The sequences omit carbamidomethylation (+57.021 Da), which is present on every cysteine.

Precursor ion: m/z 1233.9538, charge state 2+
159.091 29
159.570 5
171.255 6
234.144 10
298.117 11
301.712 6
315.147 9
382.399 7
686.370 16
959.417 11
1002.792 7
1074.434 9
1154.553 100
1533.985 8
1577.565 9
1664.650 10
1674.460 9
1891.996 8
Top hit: WQDEDESGDEMADMNDM(+15.99)FASK (prob. 55%) or WQDEDESGDEMADM(+15.99)NDMFASK (prob. 30%) or none of these (prob. 15%)
The site of the modification is ambiguous.
From protein: Uncharacterized protein CG16817-like (LOC113492686, A0A7E5VCR1)
Residues: 112-132
Observed mass: 2465.893 Da
Interpreted peaks for the first candidate: 159.091 is W immonium, 234.144 is y2, 298.117 is b2-NH3, 315.147 is b2, 959.417 is y8, 1074.434 is y9, 1577.565 is y14, 1664.650 is y15

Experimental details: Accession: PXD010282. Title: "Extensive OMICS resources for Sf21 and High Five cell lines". Organisms in this study: Spodoptera frugiperda and Trichoplusia ni. Sample details: strain: High Five; material: cells; extract: tryptic peptides, high pH reversed-phase prefractionated; method: MaxQuant Andromeda peak list, HCD FTMS. Digest: trypsin. Fragment peaks have been charge-reduced to 1+ wherever their charge could be determined.